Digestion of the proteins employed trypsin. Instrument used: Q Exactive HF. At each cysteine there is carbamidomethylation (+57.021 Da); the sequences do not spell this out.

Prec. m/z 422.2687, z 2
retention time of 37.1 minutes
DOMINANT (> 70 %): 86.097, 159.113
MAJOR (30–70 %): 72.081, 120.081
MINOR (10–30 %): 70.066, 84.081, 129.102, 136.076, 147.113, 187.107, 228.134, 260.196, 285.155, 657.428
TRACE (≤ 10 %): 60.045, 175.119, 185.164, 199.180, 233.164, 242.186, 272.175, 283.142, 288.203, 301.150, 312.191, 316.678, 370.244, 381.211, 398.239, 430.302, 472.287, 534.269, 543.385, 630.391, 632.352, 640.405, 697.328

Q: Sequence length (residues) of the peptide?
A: 8 residues in total.

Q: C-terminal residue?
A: It is lysine (K).

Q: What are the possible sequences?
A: SVNLGILK
Confidence: firm, 99%

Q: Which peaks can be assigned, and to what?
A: 60.045 is a1; 72.081 is imm. V; 84.081 is imm. K-17; 86.097 is imm. L/I; 129.102 is y1-18; 147.113 is y1; 159.113 is a2; 187.107 is b2; 228.134 is internal-NL; 242.186 is y2-18; 260.196 is y2; 283.142 is b3-18; 285.155 is internal-NLG; 301.150 is b3; 398.239 is internal-NLGI; 430.302 is y4; 543.385 is y5; 640.405 is y6-17; 657.428 is y6

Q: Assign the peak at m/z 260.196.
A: m/z 260.196 corresponds to y2, i.e. the last 2 residues (LK), charge 1+.

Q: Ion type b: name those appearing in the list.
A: b2 and b3.

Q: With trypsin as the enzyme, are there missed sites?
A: No.